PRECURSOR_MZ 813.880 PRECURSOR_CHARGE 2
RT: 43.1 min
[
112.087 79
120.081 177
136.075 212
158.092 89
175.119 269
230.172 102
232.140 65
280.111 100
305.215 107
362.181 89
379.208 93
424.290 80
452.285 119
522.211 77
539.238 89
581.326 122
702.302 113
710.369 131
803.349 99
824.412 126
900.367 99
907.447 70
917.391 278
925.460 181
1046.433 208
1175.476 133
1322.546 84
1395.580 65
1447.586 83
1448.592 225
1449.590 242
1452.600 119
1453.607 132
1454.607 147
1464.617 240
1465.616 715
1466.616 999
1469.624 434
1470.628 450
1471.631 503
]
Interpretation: (tmtpro)-FEENTYC(cam)FGR, 99%
Modifications: a TMTpro tag on the N-terminus and carbamidomethylation on C7
Formula: C66[13C]7H104N16[15N]2O22S
Calculated monoisotopic mass: 1625.7469 Da
Intensity explained: 40%
Protein match: Complex I assembly factor ACAD9, mitochondrial (ACAD9, Q9H845)
Precursor neutral mass: 1625.745 Da
Fragment annotation:
ion	m/z
y7	917.391
y1	175.119
Imm-Y	136.075
y8	1046.433
b5	925.460
Imm-F	120.081
y9	1175.476
b3	710.369
b4	824.412
b2	581.326
b1	452.285
y5	702.302
whole tag	305.215
y6	803.349
y7-NH3	900.367
y3	379.208
y4	539.238
y3-NH3	362.181
y1-NH3	158.092
a1	424.290
Imm-R-NH3	112.087
y4-NH3	522.211
b5-H2O	907.447
y2	232.140

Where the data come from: Sample species: Homo sapiens. Conditions of this sample: material: cells. The digest was prepared with trypsin. The spectra were recorded with HCD fragmentation.